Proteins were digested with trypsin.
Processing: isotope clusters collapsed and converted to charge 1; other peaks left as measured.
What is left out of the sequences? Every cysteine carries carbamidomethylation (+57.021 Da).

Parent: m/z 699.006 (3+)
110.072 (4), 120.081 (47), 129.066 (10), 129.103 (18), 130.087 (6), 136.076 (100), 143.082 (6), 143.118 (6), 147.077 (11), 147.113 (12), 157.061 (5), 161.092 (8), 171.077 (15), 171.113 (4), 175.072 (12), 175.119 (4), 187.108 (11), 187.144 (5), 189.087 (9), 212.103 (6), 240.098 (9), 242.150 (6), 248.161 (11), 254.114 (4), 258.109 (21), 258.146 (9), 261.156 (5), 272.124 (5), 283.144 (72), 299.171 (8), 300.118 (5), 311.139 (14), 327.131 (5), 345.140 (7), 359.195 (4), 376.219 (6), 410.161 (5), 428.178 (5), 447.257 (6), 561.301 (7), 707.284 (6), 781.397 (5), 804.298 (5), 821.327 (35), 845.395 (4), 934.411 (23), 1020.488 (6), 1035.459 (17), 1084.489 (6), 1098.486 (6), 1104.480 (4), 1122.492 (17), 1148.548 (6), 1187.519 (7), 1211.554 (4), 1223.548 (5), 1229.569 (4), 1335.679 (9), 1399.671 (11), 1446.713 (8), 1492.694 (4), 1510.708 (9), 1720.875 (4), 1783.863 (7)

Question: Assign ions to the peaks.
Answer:
147.113,y1 +K
248.161,y2 +T
376.219,y3 +Q
447.257,y4 +A
561.301,y5 +N
845.395,y7 +M[Oxidation]H
1229.569,y10 +QQQ
1399.671,y12 +GL
311.139,b2 +YF
129.103,y1-H2O
130.087,y1-NH3
359.195,y3-NH3
781.397,y7-CH4SO
1084.489,y9-NH3
1211.554,y10-H2O
1335.679,y12-CH4SO
1510.708,y13-NH3
1720.875,y16-CH4SO
1783.863,b16-CH4SO
283.144,a2
143.118,GL-CO internal
171.113,GL internal
242.150,LQ internal
258.146,SGL internal
299.171,GLQ internal
110.072,imm. H
120.081,imm. F
136.076,imm. Y

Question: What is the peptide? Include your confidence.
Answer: {"YFSGLQGLQQQM[Oxidation]HNAQTK": "99%"}

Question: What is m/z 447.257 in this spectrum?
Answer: At m/z 447.257 the ion is y4, which denotes the last 4 residues (AQTK), charge 1+.